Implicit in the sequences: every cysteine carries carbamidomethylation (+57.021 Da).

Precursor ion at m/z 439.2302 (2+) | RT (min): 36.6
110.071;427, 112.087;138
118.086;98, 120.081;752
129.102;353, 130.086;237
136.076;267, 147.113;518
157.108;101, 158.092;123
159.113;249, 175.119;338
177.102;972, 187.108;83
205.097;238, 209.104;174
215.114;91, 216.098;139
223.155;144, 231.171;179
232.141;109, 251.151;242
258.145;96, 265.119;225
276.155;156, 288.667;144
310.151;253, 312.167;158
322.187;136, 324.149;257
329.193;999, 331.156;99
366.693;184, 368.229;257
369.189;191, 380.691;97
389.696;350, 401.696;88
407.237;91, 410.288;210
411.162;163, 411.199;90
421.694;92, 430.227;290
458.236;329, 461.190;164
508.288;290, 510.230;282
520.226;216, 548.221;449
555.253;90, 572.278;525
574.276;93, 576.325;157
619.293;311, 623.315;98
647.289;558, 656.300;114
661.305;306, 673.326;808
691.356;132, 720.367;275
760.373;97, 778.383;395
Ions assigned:
118.086 y1 +V
231.171 y2 +L
368.229 y3 +H
576.325 y5 +HA
288.667 y5++
691.356 y6 +D
778.383 y7 +S
389.696 y7++
187.108 b2 +VS
510.230 b5 +DHA
647.289 b6 +H
324.149 b6++
760.373 b7 +L
380.691 b7++
159.113 a2
619.293 a6
430.227 p-H2O++
322.187 internal-AHL
411.162 internal-SDHA
461.190 internal-DHAH
110.071 imm. H
Peptide candidates:
#1 VSDHAHLV (confidence 0.98)
Modified residues: none
Formula: C38H60N12O12
Theoretical neutral mass: 876.4454 Da
Precursor error: +0.5 ppm
Intensity explained: 30%
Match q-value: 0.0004
Species: Dehalobacter restrictus
Observed mass: 876.446 Da
Cleavage: one end was not made by the enzyme

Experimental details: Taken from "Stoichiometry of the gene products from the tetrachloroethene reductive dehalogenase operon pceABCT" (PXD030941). The material is from Dehalobacter restrictus. Digested with trypsin. The spectra come from Orbitrap Exploris 480, and fragmentation was by HCD.